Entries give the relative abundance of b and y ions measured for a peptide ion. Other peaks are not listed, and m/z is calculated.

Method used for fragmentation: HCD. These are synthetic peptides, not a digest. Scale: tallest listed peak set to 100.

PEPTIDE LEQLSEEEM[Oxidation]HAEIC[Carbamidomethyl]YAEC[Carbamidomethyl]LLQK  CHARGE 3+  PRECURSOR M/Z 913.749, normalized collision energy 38
147.113  34% (y(1))
243.134  100% (b(2))
275.171  42% (y(2))
388.255  49% (y(3))
501.340  29% (y(4))
661.370  34% (y(5))
790.413  26% (y(6))
817.887  14% (y(13) 2+)
861.450  30% (y(7))
1024.513  22% (y(8))
1184.544  20% (y(9))
1297.628  11% (y(10))
1426.671  12% (y(11))
1442.610  8% (b(12))
1497.708  16% (y(12))
1634.766  9% (y(13))

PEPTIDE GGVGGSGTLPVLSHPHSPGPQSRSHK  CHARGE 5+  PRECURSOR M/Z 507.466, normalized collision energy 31
115.050  2% (b(2))
147.113  4% (y(1))
214.119  5% (b(3))
271.140  3% (b(4))
284.172  1% (y(2))
328.162  1% (b(5))
415.194  1% (b(6))
420.228  4% (y(7) 2+)
438.894  8% (y(12) 3+)
448.738  1% (y(8) 2+)
472.215  1% (b(7))
484.580  2% (y(13) 3+)
485.256  2% (b(16) 3+)
497.265  15% (y(9) 2+)
513.591  3% (y(14) 3+)
514.267  2% (b(17) 3+)
540.781  8% (y(10) 2+)
551.285  20% (y(15) 3+)
573.263  6% (b(8))
584.308  16% (y(16) 3+)
609.310  4% (y(11) 2+)
616.659  100% (y(17) 3+)
654.354  6% (y(18) 3+)
657.837  29% (y(12) 2+)
686.347  2% (b(9))
707.043  1% (y(20) 3+)
726.366  4% (y(13) 2+)
727.381  2% (b(16) 2+)
742.395  1% (y(6))
769.882  11% (y(14) 2+)
826.424  22% (y(15) 2+)
839.448  2% (y(7))
875.958  5% (y(16) 2+)
896.460  1% (b(20) 2+)
896.470  1% (y(8))
924.485  6% (y(17) 2+)
993.522  7% (y(9))
1080.554  3% (y(10))
1314.666  1% (y(12))

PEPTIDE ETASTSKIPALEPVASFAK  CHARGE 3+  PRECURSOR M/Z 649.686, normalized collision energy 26
147.113  3% (y(1))
218.150  1% (y(2))
231.098  7% (b(2))
302.135  2% (b(3))
311.682  1% (y(6) 2+)
360.208  56% (y(7) 2+)
365.218  2% (y(3))
389.167  1% (b(4))
424.729  1% (y(8) 2+)
452.250  5% (y(4))
458.243  2% (b(9) 2+)
493.761  2% (b(10) 2+)
523.287  13% (y(5))
550.303  4% (b(11) 2+)
565.316  17% (y(11) 2+)
614.825  3% (b(12) 2+)
621.858  2% (y(12) 2+)
622.356  7% (y(6))
685.906  2% (y(13) 2+)
705.341  3% (b(7))
719.409  100% (y(7))
729.422  5% (y(14) 2+)
779.946  5% (y(15) 2+)
818.425  12% (b(8))
823.462  11% (y(16) 2+)
848.451  16% (y(8))
858.980  18% (y(17) 2+)
909.504  2% (y(18) 2+)
961.535  8% (y(9))
986.515  7% (b(10))
1032.572  4% (y(10))
1099.599  4% (b(11))
1129.625  22% (y(11))
1228.642  6% (b(12))
1242.709  2% (y(12))

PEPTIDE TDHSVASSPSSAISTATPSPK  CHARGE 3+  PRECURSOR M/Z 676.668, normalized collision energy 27
147.113  5% (y(1))
244.166  7% (y(2))
331.198  4% (y(3))
354.141  1% (b(3))
428.250  17% (y(4))
441.173  2% (b(4))
441.701  2% (b(9) 2+)
451.253  2% (y(9) 2+)
485.217  4% (b(10) 2+)
528.733  6% (b(11) 2+)
529.298  19% (y(5))
540.241  6% (b(5))
564.252  19% (b(12) 2+)
600.335  16% (y(6))
611.278  12% (b(6))
620.794  9% (b(13) 2+)
622.330  9% (y(13) 2+)
664.310  6% (b(14) 2+)
698.310  7% (b(7))
701.383  31% (y(7))
785.342  15% (b(8))
788.415  100% (y(8))
901.499  34% (y(9))
969.427  6% (b(10))
972.536  7% (y(10))
1056.459  2% (b(11))
1059.568  5% (y(11))
1127.496  29% (b(12))
1146.600  2% (y(12))

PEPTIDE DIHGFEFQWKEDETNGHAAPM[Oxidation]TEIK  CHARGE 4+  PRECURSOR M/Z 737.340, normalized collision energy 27
147.113  20% (y(1))
260.197  20% (y(2))
366.177  39% (b(3))
507.258  7% (y(9) 2+)
637.323  5% (y(5))
643.314  7% (y(12) 2+)
658.307  9% (y(17) 3+)
690.970  29% (b(17) 3+)
699.310  9% (b(6))
707.835  6% (y(13) 2+)
714.649  20% (b(18) 3+)
734.375  21% (y(6))
738.328  21% (b(19) 3+)
750.016  10% (y(19) 3+)
765.349  9% (y(14) 2+)
805.412  9% (y(7))
819.690  6% (b(21) 3+)
829.870  32% (y(15) 2+)
831.365  7% (b(13) 2+)
842.053  6% (y(21) 3+)
853.373  6% (b(22) 3+)
861.060  100% (y(22) 3+)
876.450  29% (y(8))
893.917  9% (y(16) 2+)
896.387  16% (b(23) 3+)
906.747  28% (y(23) 3+)
974.437  23% (b(8))
986.957  16% (y(17) 2+)
1160.516  8% (b(9))

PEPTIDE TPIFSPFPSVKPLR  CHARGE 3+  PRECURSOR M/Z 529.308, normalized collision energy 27
175.119  3% (y(1))
199.108  18% (b(2))
257.179  1% (y(4) 2+)
306.713  1% (y(5) 2+)
312.192  15% (b(3))
350.229  1% (y(6) 2+)
385.256  10% (y(3))
398.756  32% (y(7) 2+)
459.260  6% (b(4))
472.290  6% (y(8) 2+)
513.351  7% (y(4))
520.816  54% (y(9) 2+)
546.292  7% (b(5))
564.332  63% (y(10) 2+)
612.419  3% (y(5))
637.866  100% (y(11) 2+)
643.345  3% (b(6))
694.408  50% (y(12) 2+)
699.451  7% (y(6))
742.935  7% (y(13) 2+)
790.413  6% (b(7))
796.504  29% (y(7))
943.572  3% (y(8))
974.498  1% (b(9))
1040.625  5% (y(9))
1073.567  1% (b(10))
1127.657  2% (y(10))

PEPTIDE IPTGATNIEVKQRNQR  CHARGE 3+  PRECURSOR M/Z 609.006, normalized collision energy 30
175.119  2% (y(1))
211.144  5% (b(2))
303.178  1% (y(2))
312.192  1% (b(3))
369.213  1% (b(4))
415.241  1% (y(6) 2+)
417.220  1% (y(3))
440.250  1% (b(5))
464.775  4% (y(7) 2+)
529.297  3% (y(8) 2+)
585.839  3% (y(9) 2+)
642.860  6% (y(10) 2+)
693.384  15% (y(11) 2+)
728.903  7% (y(12) 2+)
757.413  65% (y(13) 2+)
807.937  100% (y(14) 2+)
825.950  1% (b(15) 2+)
856.464  41% (y(15) 2+)
928.544  1% (y(7))

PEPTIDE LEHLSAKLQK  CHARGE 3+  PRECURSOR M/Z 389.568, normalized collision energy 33
147.113  69% (y(1))
243.134  23% (b(2))
275.171  34% (y(2))
290.658  5% (b(5) 2+)
337.713  6% (y(6) 2+)
380.193  89% (b(3))
388.255  55% (y(3))
394.255  10% (y(7) 2+)
462.785  92% (y(8) 2+)
493.277  13% (b(4))
516.350  25% (y(4))
527.306  35% (y(9) 2+)
580.309  10% (b(5))
587.388  25% (y(5))
651.346  13% (b(6))
674.420  100% (y(6))
779.441  12% (b(7))
787.504  73% (y(7))